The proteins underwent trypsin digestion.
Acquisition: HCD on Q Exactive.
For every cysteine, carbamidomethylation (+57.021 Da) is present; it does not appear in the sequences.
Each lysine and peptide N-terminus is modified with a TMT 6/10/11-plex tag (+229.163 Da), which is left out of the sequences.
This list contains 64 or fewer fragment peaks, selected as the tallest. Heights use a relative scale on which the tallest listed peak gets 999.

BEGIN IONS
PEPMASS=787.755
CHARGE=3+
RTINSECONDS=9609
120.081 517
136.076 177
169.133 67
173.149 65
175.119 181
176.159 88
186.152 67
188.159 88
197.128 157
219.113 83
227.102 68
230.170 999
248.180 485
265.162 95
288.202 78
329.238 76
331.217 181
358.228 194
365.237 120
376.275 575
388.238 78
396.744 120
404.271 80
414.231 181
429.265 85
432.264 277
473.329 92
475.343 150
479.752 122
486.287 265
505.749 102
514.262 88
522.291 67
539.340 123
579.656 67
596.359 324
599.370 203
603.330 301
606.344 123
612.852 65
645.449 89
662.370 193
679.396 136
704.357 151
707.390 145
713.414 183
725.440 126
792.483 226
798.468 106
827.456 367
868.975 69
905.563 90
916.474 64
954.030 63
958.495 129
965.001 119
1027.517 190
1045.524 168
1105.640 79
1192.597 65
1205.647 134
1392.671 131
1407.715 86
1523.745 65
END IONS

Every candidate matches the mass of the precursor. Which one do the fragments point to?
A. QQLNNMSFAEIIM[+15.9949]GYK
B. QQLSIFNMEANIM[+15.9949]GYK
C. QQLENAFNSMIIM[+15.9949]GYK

(A)
b and y ions matched in the spectrum: 12 for A, 6 for B and 7 for C.

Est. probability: 90%
Peak labels: 120.081 = Imm-F; 136.076 = Imm-Y; 230.170 = tag ion; 358.228 = b1; 376.275 = y1; 486.287 = b2; 539.340 = y2; 596.359 = y3; 599.370 = b3; 679.396 = y4-CH4SO; 713.414 = b4; 792.483 = y5-CH4SO; 827.456 = b5; 905.563 = y6-CH4SO; 958.495 = b6; 1027.517 = b7-H2O; 1045.524 = b7; 1105.640 = y8-CH4SO; 1192.597 = b8; 1392.671 = b10